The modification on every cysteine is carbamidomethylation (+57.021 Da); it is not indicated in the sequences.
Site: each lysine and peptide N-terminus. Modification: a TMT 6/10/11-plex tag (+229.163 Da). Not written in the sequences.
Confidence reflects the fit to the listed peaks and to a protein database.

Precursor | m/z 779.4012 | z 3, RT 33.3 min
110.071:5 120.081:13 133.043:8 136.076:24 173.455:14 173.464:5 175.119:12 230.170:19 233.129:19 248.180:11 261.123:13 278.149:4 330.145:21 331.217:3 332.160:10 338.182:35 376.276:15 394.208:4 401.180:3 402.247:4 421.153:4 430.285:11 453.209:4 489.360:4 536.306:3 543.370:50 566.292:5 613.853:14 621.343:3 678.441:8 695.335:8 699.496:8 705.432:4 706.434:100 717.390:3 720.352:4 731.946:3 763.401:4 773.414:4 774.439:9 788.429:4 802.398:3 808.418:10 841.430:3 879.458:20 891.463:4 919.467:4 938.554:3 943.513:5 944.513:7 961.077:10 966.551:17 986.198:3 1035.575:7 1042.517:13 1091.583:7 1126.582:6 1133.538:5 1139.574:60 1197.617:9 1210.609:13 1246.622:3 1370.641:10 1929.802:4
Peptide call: TVLYPYCAPYALELDYR
Assignment confidence: 0.99
Modifications: only the fixed ones | Molecular formula: C107[13C]4H163N22[15N]O30S | Intensity explained: 68% | Bond coverage: 15 of 16 | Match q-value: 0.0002 | Protein match: 2',5'-phosphodiesterase 12 (PDE12, Q6L8Q7) | Residues: 315-331 | Neutral mass: 2335.182 Da
Fragment annotation: 133.043 [immonium C(cam)] | 136.076 [immonium Y] | 175.119 [y(1)] | 230.170 [intact tag] | 233.129 [internal-YP-CO] | 261.123 [internal-YP] | 331.217 [b(1)] | 332.160 [internal-APY] | 338.182 [y(2)] | 421.153 [internal-PYC] | 430.285 [b(2)] | 453.209 [y(3)] | 543.370 [b(3)] | 566.292 [y(4)] | 678.441 [a(4)] | 695.335 [y(5)] | 706.434 [b(4)] | 808.418 [y(6)] | 879.458 [y(7)] | 938.554 [a(6)] | 966.551 [b(6)] | 1042.517 [y(8)] | 1126.582 [b(7)] | 1139.574 [y(9)] | 1197.617 [b(8)] | 1210.609 [y(10)] | 1370.641 [y(11)]

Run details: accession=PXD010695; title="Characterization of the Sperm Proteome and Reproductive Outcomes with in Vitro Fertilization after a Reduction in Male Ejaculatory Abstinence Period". Sample from Homo sapiens. The protease used was trypsin. The instrument in this experiment was Orbitrap Fusion; ions were fragmented by HCD.